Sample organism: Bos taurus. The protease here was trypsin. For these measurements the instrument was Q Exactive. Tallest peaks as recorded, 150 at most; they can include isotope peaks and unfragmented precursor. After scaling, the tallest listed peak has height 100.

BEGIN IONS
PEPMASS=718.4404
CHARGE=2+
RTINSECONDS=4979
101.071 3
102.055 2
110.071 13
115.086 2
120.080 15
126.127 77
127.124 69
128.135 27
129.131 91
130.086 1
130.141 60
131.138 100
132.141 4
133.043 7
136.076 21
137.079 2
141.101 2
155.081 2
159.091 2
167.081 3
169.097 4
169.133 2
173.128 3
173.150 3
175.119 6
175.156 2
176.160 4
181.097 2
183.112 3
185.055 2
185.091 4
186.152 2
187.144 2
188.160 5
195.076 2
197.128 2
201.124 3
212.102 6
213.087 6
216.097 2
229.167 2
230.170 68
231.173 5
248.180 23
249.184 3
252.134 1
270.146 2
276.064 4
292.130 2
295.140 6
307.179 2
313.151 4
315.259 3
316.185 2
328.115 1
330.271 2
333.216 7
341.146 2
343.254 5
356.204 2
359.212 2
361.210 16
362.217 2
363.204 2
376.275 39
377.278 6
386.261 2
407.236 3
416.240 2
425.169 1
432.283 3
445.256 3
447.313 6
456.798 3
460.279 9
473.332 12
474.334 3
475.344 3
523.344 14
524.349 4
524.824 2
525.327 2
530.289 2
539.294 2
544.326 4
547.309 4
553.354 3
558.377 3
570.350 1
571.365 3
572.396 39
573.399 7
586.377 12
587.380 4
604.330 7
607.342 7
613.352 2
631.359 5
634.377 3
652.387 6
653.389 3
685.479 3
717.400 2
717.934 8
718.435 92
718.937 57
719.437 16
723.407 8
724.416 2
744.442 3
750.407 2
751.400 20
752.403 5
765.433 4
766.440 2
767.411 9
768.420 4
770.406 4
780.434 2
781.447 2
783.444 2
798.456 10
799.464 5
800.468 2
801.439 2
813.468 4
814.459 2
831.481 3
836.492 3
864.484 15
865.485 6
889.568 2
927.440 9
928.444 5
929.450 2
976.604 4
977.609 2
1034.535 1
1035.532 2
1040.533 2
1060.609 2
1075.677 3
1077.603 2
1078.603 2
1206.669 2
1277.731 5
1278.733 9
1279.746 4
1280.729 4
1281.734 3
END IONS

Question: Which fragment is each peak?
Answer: y1 +K(+229.16) = 376.275; y2 +V = 475.344; y3 +P = 572.396; y4 +I = 685.479; y6 +GF = 889.568; y7 +S = 976.604; y8 +V = 1075.677; b1 +(+229.16)-M = 361.210; b2 +V = 460.279; b3 +S = 547.309; b4 +G = 604.330; b5 +F = 751.400; b6 +I = 864.484; b8 +PV = 1060.609; a1 = 333.216; a2 = 432.283; a5 = 723.407; a6 = 836.492; parent^2 = 718.435; int(SGF) = 292.130; Imm-F = 120.080; cleaved tag = 230.170; reporter ion = 126.127; reporter ion = 127.124; reporter ion = 128.135; reporter ion = 129.131; reporter ion = 130.141; reporter ion = 131.138; reporter ion M+1 = 132.141; cleaved tag M+1 = 231.173; b1 M+1 = 362.217; y1 M+1 = 377.278; y3 M+1 = 573.399; parent^2 M+1 = 718.937; parent^2 M+2 = 719.437; a5 M+1 = 724.416; b5 M+1 = 752.403; b6 M+1 = 865.485; y7 M+1 = 977.609

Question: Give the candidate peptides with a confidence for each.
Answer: (+229.16)-MVSGFIPVK(+229.16) (0.99)